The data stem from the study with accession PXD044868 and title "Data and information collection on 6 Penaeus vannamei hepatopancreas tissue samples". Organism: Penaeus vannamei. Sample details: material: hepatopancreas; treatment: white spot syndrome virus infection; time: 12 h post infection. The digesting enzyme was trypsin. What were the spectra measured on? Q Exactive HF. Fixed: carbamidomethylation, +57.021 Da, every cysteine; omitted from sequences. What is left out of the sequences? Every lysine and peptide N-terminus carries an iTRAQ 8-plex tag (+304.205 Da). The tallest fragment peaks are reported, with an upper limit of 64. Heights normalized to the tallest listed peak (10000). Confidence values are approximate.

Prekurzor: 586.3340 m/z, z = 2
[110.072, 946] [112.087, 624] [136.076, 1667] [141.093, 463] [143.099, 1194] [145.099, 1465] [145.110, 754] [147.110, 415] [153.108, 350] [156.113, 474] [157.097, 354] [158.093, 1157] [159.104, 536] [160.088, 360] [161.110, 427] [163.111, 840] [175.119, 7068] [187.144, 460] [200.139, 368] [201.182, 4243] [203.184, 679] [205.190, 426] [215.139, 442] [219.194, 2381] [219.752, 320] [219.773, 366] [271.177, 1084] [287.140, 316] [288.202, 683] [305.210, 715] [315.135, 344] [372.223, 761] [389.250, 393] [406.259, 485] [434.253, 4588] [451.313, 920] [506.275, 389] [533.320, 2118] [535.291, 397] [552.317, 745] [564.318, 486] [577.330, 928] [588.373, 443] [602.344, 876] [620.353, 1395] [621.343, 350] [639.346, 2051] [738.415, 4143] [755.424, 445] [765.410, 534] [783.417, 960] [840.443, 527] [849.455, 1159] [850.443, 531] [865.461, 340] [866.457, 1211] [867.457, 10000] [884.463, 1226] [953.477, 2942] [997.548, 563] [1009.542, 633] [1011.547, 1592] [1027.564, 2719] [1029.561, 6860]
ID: EVSYTLR
Confidence in the match: 0.99
Modifications: only the fixed ones; Formula: C45[13C]7H86N13[15N]O16; Calculated mass: 1170.6551 Da; Precursor mass error: -1.4 ppm; Explained intensity: 44%; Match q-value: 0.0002; Organism: Penaeus vannamei; Neutral mass: 1170.653 Da
Peak annotations: 112.087 [Imm-R-NH3], 136.076 [Imm-Y], 158.093 [y1-NH3], 175.119 [y1], 187.144 [int. TL-CO], 215.139 [int. TL], 271.177 [y2-NH3], 288.202 [y2], 305.210 [whole tag], 372.223 [y3-NH3], 389.250 [y3], 406.259 [a1], 434.253 [b1], 533.320 [b2], 535.291 [y4-NH3], 552.317 [y4], 577.330 [p-H2O 2+], 602.344 [b3-H2O], 620.353 [b3], 621.343 [y5-H2O], 639.346 [y5], 738.415 [y6], 755.424 [a4], 765.410 [b4-H2O], 783.417 [b4], 866.457 [b5-H2O], 884.463 [b5], 997.548 [b6]